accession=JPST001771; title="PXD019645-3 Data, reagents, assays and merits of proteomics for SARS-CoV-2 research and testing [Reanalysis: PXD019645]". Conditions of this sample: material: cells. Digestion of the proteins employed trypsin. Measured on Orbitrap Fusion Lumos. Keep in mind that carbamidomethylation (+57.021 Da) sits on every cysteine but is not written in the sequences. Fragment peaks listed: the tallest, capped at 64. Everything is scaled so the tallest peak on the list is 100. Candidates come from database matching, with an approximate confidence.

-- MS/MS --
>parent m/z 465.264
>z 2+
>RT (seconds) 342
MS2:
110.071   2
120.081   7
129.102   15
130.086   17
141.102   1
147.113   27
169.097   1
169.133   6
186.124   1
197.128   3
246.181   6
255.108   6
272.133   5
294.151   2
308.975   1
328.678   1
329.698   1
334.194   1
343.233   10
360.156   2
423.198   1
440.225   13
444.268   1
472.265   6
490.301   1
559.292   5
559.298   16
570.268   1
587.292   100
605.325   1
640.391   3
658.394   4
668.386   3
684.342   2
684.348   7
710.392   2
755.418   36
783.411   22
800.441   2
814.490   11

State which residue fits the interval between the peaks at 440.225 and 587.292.
The spacing comes out at 147.067. That corresponds to phenylalanine (F), residue mass 147.068.

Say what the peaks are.
ion	m/z
y1+	147.113
y2+	246.181
y3+	343.233
y4+	490.301
y6+	658.394
y6++	329.698
y7+	814.490
b2+	272.133
b4+	440.225
b5+	587.292
b5++	294.151
b6+	684.348
b7+	783.411
y1-H2O+	129.102
y1-NH3+	130.086
b2-NH3+	255.108
b4-NH3+	423.198
b5-NH3+	570.268
a5+	559.298
a7+	755.418
internal PA-CO	141.102
internal PA	169.097
internal PV-CO	169.133
internal PV	197.128
internal RPAF	472.265
F immonium	120.081

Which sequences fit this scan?
1. DRPAFPVK, probability 0.99

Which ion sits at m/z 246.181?
You are looking at y2+ at m/z 246.181, which corresponds to the last 2 residues (VK), charge 1+.

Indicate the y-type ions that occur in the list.
y1, y2, y3, y4, y6 and y7.

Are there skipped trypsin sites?
No site was missed.